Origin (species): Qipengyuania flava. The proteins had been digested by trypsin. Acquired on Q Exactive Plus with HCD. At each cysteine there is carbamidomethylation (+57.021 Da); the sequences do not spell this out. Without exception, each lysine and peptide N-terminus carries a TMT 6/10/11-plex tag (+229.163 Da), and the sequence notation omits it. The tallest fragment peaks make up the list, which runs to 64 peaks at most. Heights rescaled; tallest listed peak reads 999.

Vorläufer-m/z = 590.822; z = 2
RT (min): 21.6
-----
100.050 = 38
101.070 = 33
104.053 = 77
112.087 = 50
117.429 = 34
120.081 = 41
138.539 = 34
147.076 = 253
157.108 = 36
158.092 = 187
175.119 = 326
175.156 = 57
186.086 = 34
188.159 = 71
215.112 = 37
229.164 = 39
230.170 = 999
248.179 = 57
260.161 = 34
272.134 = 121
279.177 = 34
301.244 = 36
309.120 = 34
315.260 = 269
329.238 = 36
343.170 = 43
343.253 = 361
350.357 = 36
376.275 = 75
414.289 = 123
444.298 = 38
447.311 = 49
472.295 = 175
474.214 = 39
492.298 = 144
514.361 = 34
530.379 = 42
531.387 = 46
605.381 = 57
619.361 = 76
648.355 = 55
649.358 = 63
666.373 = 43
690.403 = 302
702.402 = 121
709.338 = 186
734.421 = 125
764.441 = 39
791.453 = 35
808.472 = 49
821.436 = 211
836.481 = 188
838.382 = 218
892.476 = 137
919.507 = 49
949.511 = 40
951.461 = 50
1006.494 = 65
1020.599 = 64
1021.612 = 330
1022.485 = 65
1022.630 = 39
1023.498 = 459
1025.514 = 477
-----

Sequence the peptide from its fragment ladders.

With a charge of 2+, the precursor at m/z 590.822 amounts to 1179.629 Da as a neutral molecule.

From the C-terminus, the y series, with water plus one proton (19.018) as its origin:
y1 175.119: +156.101 = R
y ion 709.338: +534.219 = a gap, left open
y ion 838.382: +129.044 = E
From the last y ion to the whole peptide (MH+): 342.25 = L/I with the terminal +229.16

b fragments, read from the N-terminus, starting with one proton (1.007):
b1 343.253: +342.246 = L/I with the terminal +229.16
b2 472.295: +129.042 = E
b3 619.361: +147.066 = F
b4 690.403: +71.042 = A
b5 821.436: +131.033 = M
b6 892.476: +71.040 = A
b7 949.511: +57.035 = G
MH+ - H2O - last b ion: 213.12 = tentatively G + R, or N + V, order unknown

Across the two ladders, b 949.511 to the complement of y 175.119: 57.01 = G

Peptide: IEFAMAGGR | calculated mass: 1179.627 Da. The masses do not tell L from I, so that choice is not read from the ladders.

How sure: high, 99%
Peak assignments: immonium M (104.053) | immonium R-NH3 (112.087) | immonium F (120.081) | y1-H2O (157.108) | y1-NH3 (158.092) | y1 (175.119) | AGG internal (186.086) | y2-NH3 (215.112) | cleaved tag (230.170) | y3-NH3 (272.134) | a1 (315.260) | y4-NH3 (343.170) | b1 (343.253) | a2 (444.298) | b2 (472.295) | y5-NH3 (474.214) | b3 (619.361) | b4 (690.403) | y7 (709.338) | b5 (821.436) | y8 (838.382) | b6 (892.476) | b7 (949.511)